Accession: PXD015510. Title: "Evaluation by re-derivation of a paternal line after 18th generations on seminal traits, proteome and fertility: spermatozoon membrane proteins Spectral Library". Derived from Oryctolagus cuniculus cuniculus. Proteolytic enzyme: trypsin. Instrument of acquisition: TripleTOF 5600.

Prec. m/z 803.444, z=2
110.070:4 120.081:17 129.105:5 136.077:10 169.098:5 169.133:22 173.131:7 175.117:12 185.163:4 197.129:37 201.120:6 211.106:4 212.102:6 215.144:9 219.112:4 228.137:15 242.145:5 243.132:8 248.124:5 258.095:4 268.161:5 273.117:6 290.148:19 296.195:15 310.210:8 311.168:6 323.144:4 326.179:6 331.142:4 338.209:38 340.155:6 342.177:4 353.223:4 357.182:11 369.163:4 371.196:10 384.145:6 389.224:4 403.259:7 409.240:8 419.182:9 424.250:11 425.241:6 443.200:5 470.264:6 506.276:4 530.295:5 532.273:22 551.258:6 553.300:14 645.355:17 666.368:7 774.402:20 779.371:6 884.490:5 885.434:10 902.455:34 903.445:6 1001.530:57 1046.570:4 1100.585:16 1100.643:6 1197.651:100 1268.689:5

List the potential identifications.
[Gln->pyro-Glu]-QLLAPVVQEIIEDR
Reliability: 99%

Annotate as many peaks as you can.
1197.651 y_10, 1001.530 y_8, 338.209 b_3, 197.129 a_2, 902.455 y_7, 532.273 y_4, 774.402 y_6, 290.148 y_2, 645.355 y_5, 1100.585 y_9, 296.195 PVV internal, 553.300 PVVQE internal, 175.117 y_1, 885.434 y_7-NH3, 371.196 QEI internal, 419.182 y_3, 310.210 a_3, 409.240 b_4, 243.132 EI internal, 470.264 VQEI internal, 273.117 y_2-NH3, 169.098 AP internal, 1268.689 y_11

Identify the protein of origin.
IQ motif containing GTPase activating protein 2 (IQGAP2, G1TKE7), residues 956 to 969.